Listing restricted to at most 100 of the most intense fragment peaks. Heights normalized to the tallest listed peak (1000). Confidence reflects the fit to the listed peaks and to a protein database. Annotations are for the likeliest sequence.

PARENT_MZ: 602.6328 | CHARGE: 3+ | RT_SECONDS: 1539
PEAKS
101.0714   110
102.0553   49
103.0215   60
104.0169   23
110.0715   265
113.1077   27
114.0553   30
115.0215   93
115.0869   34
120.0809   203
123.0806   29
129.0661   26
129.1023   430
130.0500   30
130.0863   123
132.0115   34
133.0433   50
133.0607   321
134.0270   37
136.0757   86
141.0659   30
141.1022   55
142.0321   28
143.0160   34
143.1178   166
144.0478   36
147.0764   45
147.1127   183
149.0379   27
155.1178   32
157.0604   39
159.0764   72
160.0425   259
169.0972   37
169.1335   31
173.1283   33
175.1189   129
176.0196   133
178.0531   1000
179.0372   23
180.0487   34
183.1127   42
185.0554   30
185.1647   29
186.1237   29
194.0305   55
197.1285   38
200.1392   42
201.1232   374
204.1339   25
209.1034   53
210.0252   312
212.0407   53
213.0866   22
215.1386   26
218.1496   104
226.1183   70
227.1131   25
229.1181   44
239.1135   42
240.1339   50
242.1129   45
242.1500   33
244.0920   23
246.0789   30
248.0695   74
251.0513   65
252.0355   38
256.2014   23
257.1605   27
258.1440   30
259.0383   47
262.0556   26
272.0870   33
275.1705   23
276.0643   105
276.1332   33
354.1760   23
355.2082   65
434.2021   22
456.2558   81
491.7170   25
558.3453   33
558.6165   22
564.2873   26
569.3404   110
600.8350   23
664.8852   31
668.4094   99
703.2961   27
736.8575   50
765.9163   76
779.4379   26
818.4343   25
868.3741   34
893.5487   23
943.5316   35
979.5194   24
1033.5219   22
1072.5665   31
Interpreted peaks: 147.1127 (y1) | 218.1496 (y2) | 355.2082 (y3) | 456.2558 (y4) | 569.3404 (y5) | 668.4094 (y6) | 943.5316 (y8) | 600.8350 (y10++) | 664.8852 (y11++) | 765.9163 (y13++) | 564.2873 (y14+++) | 276.0643 (b2) | 129.1023 (y1-H2O) | 130.0863 (y1-NH3) | 200.1392 (y2-H2O) | 201.1232 (y2-NH3) | 779.4379 (y7-NH3) | 248.0695 (a2) | 101.0714 (immonium Q) | 102.0553 (immonium E) | 110.0715 (immonium H) | 120.0809 (immonium F) | 133.0433 (immonium C(cam))
Proposed sequence: DC[+57.0215]SDKKEFQVLTHAK - 0.99
Modified residues: carbamidomethylation on C2
Monoisotopic mass: 1804.8778 Da
Matched intensity: 36%
Cleavages seen: 11 of 14
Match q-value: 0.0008
Neutral mass: 1804.877 Da

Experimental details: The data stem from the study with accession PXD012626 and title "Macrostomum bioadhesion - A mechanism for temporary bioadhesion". Species of origin: Macrostomum lignano. Recorded for this sample: strain: DV1; material: adhesive footprints. enzyme=trypsin. The spectra come from Q Exactive, and fragmentation was by HCD.